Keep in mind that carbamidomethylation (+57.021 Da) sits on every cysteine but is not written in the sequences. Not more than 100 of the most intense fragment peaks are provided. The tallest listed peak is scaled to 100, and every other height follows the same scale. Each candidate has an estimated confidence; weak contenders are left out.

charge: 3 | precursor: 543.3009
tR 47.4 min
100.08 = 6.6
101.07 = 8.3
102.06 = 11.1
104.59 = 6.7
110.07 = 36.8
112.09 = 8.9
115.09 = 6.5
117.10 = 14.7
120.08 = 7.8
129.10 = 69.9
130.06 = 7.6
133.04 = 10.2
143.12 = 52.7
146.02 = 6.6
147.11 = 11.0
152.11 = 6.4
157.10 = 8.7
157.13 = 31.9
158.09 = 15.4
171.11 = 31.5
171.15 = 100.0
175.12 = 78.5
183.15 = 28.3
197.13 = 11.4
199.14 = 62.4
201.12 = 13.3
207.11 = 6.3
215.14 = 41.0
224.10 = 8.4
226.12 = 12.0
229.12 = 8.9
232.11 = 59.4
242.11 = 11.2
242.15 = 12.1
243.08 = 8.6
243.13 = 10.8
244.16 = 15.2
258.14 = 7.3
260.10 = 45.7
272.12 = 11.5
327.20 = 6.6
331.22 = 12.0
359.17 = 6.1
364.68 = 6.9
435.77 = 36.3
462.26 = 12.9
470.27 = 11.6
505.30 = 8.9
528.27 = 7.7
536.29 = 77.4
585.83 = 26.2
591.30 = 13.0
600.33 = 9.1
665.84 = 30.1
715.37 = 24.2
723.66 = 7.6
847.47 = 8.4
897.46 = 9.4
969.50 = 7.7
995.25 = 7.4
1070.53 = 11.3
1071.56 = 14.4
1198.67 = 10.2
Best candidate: VVVCVPSGITGVERR [0.90]
PTMs: only the fixed ones
Matched intensity: 38%
Protein match: Cell shape-determining protein MreB (mreB, Q9L1G6)
Measured neutral mass: 1626.881 Da
Explained peaks:
| m/z | ion |
|---|---|
| 102.06 | Imm-E |
| 112.09 | Imm-R-NH3 |
| 133.04 | Imm-C(cam) |
| 158.09 | y1-NH3 |
| 171.15 | a2 |
| 175.12 | y1 |
| 199.14 | b2 |
| 224.10 | int(PSG-H2O) |
| 242.11 | int(PSG) |
| 258.14 | int(SGI) |
| 331.22 | y2 |
| 359.17 | int(VVC) |
| 536.29 | y10++ |
| 585.83 | y11++ |
| 665.84 | y12++ |
| 715.37 | y13++ |

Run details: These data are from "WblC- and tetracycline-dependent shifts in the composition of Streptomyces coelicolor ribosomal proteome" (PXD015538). Biological source: Streptomyces coelicolor A3(2). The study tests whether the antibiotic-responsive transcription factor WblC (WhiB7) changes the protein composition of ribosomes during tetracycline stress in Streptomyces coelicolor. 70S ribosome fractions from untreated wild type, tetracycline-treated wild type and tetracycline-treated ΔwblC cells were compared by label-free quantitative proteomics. Protease: trypsin. The instrument was Q Exactive, and the fragmentation method was HCD.